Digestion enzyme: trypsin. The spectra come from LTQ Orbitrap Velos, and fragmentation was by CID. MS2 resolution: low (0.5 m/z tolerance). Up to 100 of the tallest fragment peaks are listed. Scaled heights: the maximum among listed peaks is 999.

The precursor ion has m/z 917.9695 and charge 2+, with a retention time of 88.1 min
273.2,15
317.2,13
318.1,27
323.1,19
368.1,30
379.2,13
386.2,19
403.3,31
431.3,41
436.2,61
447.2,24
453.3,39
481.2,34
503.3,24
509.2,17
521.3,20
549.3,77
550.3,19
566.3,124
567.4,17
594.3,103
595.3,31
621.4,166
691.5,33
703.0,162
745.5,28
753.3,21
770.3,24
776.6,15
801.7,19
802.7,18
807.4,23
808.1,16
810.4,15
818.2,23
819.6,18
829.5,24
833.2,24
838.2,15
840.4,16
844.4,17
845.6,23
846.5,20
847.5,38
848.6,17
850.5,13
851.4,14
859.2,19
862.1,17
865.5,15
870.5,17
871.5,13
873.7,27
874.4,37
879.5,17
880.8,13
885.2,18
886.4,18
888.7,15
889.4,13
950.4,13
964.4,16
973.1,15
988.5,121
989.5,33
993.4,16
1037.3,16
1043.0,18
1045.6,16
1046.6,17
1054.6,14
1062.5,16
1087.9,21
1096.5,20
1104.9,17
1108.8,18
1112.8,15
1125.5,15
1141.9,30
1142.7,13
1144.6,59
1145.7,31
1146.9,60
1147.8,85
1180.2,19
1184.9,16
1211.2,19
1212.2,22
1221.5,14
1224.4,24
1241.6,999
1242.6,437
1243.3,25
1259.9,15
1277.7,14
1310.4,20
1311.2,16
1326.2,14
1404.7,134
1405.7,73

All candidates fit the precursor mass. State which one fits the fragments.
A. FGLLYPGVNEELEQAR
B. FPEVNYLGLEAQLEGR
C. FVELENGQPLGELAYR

Result: A, FGLLYPGVNEELEQAR.

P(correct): 99%
Interpreted peaks:
mz,ion
1241.6,y11
1242.6,y11 iso1
621.4,y11++
703.0,y12++
1404.7,y12
566.3,a5
988.5,y8
594.3,b5
1405.7,y12 iso1
1144.6,y10
431.3,b4
847.5,b8
874.4,y7
989.5,y8 iso1
691.5,b6
1145.7,y10 iso1
595.3,b5 iso1
403.3,a4
745.5,y6
318.1,b3
503.3,y4
829.5,b8-H2O
848.6,b8 iso1